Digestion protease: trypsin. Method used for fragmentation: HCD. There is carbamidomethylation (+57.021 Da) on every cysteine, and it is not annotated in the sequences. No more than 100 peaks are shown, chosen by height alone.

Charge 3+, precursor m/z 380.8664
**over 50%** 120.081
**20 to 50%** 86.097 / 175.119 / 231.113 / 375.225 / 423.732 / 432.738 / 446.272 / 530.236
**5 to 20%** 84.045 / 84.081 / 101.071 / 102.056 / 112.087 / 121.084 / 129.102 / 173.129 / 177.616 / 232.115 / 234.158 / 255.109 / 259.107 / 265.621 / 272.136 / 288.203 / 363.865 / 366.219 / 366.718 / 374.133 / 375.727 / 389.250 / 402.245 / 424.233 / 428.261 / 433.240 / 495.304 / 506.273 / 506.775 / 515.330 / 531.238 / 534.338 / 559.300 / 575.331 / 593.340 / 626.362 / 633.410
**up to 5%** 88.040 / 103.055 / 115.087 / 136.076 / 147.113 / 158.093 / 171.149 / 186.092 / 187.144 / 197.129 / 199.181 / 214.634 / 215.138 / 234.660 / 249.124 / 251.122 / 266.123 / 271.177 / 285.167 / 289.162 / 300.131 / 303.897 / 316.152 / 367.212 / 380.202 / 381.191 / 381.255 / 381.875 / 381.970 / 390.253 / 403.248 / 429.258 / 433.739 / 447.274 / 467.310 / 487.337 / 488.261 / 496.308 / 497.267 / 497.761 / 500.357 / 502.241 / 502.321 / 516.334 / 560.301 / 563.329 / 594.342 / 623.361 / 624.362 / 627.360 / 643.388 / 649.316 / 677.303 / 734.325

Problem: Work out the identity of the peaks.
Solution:
immonium E-18 84.045
immonium L/I 86.097
immonium D 88.040
a1 102.056
immonium R-17 112.087
immonium F 120.081
immonium F 13C 121.084
y1-17 158.093
y1 175.119
TI-28 internal 187.144
TI-18 internal 197.129
y4-18^2+ 214.634
TI internal 215.138
a2 249.124
b2-18 259.107
b4-18^2+ 265.621
b4-18^2+ 13C 266.123
y2-17 271.177
DR internal 272.136
y2 288.203
y6-18^2+ 366.219
y6-18^2+ 13C 366.718
b3-18 374.133
y6^2+ 375.225
y6^2+ 13C 375.727
y3 389.250
y3 13C 390.253
y7-18^2+ 423.732
y7-18^2+ 13C 424.233
y4-18 428.261
y7^2+ 432.738
y7^2+ 13C 433.240
y7^2+ 13C2 433.739
y4 446.272
y4 13C 447.274
y8-18^2+ 497.267
y8-17^2+ 497.761
y8^2+ 506.273
y8^2+ 13C 506.775
b4-18 530.236
b4-18 13C 531.238
y5-18 575.331
y5 593.340
y5 13C 594.342
b5-18 677.303
b6-18 734.325

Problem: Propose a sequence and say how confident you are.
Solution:
* EFDRFGTIR	99%

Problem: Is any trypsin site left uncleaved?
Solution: 1 left uncut: after R4.